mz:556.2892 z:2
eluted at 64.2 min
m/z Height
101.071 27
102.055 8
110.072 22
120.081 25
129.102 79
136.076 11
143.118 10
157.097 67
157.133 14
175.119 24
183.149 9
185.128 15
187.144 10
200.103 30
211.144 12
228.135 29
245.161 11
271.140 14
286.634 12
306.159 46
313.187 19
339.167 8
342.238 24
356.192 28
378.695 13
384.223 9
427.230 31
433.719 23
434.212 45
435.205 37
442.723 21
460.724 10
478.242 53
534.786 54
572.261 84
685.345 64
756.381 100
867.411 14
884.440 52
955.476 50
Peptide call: [Carbamyl]-LAQALHEMR
How sure: high
PTMs: carbamylation on the N-terminus
Monoisotopic mass: 1110.5604 Da
Bond coverage: 8 of 8
Observed mass: 1110.564 Da
Stretches of unproven order: none
Assigned peaks:
101.071,Q immonium
102.055,E immonium
110.072,H immonium
129.102,a1
157.097,b1
157.133,internal AL-CO
175.119,y1
185.128,internal AL
200.103,internal AQ
228.135,b2
271.140,internal AQA
286.634,y4 2+
306.159,y2
313.187,internal QAL
339.167,b3-NH3
356.192,b3
378.695,y6 2+
384.223,internal AQAL
427.230,b4
433.719,y7-H2O 2+
434.212,y7-NH3 2+
435.205,y3
442.723,y7 2+
478.242,y8 2+
572.261,y4
685.345,y5
756.381,y6
867.411,y7-NH3
884.440,y7
955.476,y8

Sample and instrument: Sampled organism(s): Homo sapiens. Conditions of this sample: extract: whole proteome; method: triplex SILAC (light/medium/heavy), basic reversed-phase fractionation, Q Exactive; silac mix: light DMSO, medium lenalidomide 1 uM, heavy lenalidomide 10 uM; fraction: 06. Proteolysis was carried out with trypsin. MS/MS fragmentation: HCD.